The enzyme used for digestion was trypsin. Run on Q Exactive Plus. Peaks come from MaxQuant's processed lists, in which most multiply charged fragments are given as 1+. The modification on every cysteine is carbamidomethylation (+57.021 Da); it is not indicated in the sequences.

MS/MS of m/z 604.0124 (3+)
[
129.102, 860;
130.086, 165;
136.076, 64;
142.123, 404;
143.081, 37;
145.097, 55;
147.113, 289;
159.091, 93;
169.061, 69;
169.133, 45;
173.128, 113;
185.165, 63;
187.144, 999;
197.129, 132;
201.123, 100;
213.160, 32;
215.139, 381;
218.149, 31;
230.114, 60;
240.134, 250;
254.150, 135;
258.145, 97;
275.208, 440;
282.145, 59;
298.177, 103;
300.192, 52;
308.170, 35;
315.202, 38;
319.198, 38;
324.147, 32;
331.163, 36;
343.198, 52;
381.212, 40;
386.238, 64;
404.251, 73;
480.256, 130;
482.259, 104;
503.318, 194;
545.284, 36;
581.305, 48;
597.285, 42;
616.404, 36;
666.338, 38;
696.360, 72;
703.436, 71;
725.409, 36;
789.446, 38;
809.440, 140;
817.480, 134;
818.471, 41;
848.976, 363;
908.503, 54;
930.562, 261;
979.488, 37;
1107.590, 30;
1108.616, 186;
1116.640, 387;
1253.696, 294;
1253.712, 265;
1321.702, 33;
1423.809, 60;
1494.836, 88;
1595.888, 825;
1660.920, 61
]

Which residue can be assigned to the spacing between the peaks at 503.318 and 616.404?
The interval measures 113.086 and matches leucine or isoleucine (L/I), residue mass 113.084.

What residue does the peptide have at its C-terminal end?
K, that is, lysine.

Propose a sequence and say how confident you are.
ITTAGIHWLNSIVEKK (confidence 0.99)

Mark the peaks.
187.144 is a2, 129.102 is y1-H2O, 1595.888 is y14, 275.208 is y2, 1116.640 is y9, 215.139 is b2, 848.976 is y15(2+), 1253.696 is y10, 147.113 is y1, 930.562 is y8, 240.134 is EK-H2O internal, 503.318 is y4, 130.086 is y1-NH3, 817.480 is y7, 197.129 is b2-H2O, 173.128 is SI-CO internal, 298.177 is b3-H2O, 201.123 is SI internal, 258.145 is EK internal, 159.091 is imm. W, 1494.836 is y13, 404.251 is y3, 703.436 is y6, 386.238 is y3-H2O, 185.165 is IV-CO internal, 1423.809 is y12, 230.114 is TAG internal, 300.192 is y5-NH3(2+), 343.198 is TAGI internal, 789.446 is y14-H2O(2+), 331.163 is TTAG internal, 616.404 is y5, 308.170 is GIH internal, 324.147 is HW internal, 213.160 is IV internal, 1107.590 is b10

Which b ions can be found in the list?
b2 and b10.

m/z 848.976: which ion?
At m/z 848.976: y15(2+), corresponding to the last 15 residues (TTAGIHWLNSIVEKK), charge 2+.

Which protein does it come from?
Uncharacterized protein (NVIE_013300, A0A060HQW8), residues 151 to 166.